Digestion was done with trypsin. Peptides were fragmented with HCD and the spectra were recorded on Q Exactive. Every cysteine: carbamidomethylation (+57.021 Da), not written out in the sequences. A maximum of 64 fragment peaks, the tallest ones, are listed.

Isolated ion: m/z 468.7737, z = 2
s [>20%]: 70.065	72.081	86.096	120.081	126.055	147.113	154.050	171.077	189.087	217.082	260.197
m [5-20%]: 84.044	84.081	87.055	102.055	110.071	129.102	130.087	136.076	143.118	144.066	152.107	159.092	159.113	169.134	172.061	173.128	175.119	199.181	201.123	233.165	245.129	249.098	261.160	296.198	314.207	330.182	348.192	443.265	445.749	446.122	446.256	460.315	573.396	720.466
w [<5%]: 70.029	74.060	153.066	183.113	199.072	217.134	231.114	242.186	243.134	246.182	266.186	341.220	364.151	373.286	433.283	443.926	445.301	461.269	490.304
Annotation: 147.113 = y1, 260.197 = y2, 373.286 = y3, 460.315 = y4, 573.396 = y5, 720.466 = y6, 217.082 = b2, 364.151 = b3, 129.102 = y1-H2O, 130.087 = y1-NH3, 242.186 = y2-H2O, 199.072 = b2-H2O, 189.087 = a2, 173.128 = int(LS-CO), 183.113 = int(LS-H2O), 201.123 = int(LS), 233.165 = int(FL-CO), 261.160 = int(FL), 296.198 = int(LSL-H2O), 314.207 = int(LSL), 330.182 = int(FLS-H2O), 348.192 = int(FLS), 84.044 = imm E-H2O, 84.081 = imm K-NH3, 86.096 = imm L/I, 102.055 = imm E, 120.081 = imm F
Candidate: SEFLSLIK
ID confidence: 0.99
Formula: C44H73N9O13
Theoretical neutral mass: 935.5328 Da
Precursor error: +0.1 ppm
Backbone bonds with an ion: 6 of 7
Order not shown by the fragments: S1-E2